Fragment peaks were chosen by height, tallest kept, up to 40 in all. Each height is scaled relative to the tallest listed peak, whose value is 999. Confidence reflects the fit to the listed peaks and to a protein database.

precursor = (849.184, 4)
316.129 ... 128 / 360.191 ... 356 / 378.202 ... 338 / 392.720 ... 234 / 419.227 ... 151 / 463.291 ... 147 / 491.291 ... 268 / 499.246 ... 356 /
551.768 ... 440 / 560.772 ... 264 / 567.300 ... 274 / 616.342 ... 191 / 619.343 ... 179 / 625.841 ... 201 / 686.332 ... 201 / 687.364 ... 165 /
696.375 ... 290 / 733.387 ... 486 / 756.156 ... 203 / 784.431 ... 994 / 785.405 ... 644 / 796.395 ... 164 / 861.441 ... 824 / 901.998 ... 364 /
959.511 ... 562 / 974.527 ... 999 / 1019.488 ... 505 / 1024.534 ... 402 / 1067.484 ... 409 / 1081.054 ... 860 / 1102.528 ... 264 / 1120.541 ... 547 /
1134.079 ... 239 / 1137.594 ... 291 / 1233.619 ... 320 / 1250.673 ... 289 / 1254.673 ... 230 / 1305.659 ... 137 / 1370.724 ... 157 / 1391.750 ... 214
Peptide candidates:
1. NQGRTEVSFTLNEDLANIHDIGGKPASVSAPR	high
Molecular formula: C144H233N45O50 | Calculated monoisotopic mass: 3392.7073 Da | Source protein: General transcription factor IIF subunit 2 (Gtf2f2, Q8R0A0) | Protein positions: 48-79 | Organism: Mus musculus | Observed mass: 3392.707 Da
Marked peaks: y8 2+ 392.72; b10-H2O 2+ 551.77; b10 2+ 560.77; y6 616.34; b6 686.33; y14-H2O 2+ 687.36; y14 2+ 696.38; y8 784.43; y18 2+ 902.00; y19 2+ 959.51; b9 1019.49; y21 2+ 1081.05; b10-H2O 1102.53; b10 1120.54; y22 2+ 1137.59; b11 1233.62; y13 1254.67; b24 2+ 1305.66; y14 1391.75

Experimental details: The sample was obtained from Mus musculus. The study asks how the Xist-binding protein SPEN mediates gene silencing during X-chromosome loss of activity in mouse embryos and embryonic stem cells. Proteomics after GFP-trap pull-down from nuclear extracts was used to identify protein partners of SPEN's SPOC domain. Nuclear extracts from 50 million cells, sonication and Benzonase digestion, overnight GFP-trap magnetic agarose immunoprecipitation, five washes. Sample details: material: nuclear extract; extract: GFP-trap immunoprecipitate. The protease used was trypsin. Recorded with HCD fragmentation (instrument: Q Exactive HF-X).